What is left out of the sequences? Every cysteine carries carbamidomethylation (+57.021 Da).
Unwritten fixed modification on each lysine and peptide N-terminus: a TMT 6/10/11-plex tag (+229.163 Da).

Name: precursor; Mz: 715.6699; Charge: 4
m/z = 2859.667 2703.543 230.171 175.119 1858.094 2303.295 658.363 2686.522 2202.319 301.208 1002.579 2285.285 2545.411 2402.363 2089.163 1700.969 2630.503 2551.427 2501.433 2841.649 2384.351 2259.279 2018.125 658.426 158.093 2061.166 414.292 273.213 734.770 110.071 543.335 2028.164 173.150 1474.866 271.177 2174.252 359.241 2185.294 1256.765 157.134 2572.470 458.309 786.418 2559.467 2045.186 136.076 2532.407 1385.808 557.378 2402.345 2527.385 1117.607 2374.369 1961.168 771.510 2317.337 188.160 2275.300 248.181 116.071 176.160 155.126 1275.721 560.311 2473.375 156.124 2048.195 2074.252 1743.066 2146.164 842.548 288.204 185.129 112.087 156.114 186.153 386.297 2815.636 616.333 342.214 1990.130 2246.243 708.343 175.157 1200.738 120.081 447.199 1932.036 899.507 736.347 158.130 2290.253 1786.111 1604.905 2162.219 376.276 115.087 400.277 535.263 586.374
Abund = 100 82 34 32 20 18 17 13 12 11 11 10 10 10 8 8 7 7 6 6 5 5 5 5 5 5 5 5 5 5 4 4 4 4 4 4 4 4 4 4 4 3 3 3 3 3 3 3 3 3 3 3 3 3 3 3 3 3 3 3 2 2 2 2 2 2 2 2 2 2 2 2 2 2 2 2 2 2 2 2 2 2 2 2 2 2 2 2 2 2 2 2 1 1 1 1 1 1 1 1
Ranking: {"AIEDQLKEKDCALTVVALR": "very strong"}
Monoisotopic mass: 2858.6508 Da | Mass error: -0.1 ppm | Cleavages seen: 18 of 18 | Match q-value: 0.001 | Source protein: Deubiquitinase OTUD6B (OTUD6B, Q8N6M0) | Taxon: Homo sapiens | Order not shown by the fragments: none
Peak identities: 2859.667 prec | 230.171 tag ion | 175.119 y1 | 1858.094 b10 | 2303.295 b14 | 658.363 b4 | 2202.319 y15 | 301.208 b1 | 1002.579 y9 | 2285.285 b14-H2O | 2402.363 b15 | 2089.163 b12 | 2501.433 b16 | 2384.351 b15-H2O | 2018.125 b11 | 658.426 y6 | 158.093 y1-NH3 | 2061.166 a12 | 414.292 b2 | 273.213 a1 | 734.770 y15+++ | 543.335 b3 | 1474.866 y11 | 271.177 y2-NH3 | 359.241 y3 | 2185.294 y15-NH3 | 1256.765 b7 | 157.134 int(AL-CO) | 2572.470 b17 | 458.309 y4 | 786.418 b5 | 2559.467 y18 | 1385.808 b8 | 557.378 y5 | 1117.607 y10 | 2374.369 a15 | 1961.168 y13 | 771.510 y7 | 2317.337 y16 | 2275.300 a14 | 2074.252 y14 | 1743.066 b9 | 842.548 y8 | 288.204 y2 | 185.129 int(AL) | 112.087 imm. R-NH3 | 386.297 a2 | 342.214 y3-NH3 | 1990.130 a11 | 899.507 b6

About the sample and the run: The sample was sourced from Homo sapiens. Digestion was done with trypsin. Which instrument? Q Exactive HF-X. Fragments with a clear isotope pattern were recalculated as singly charged ions.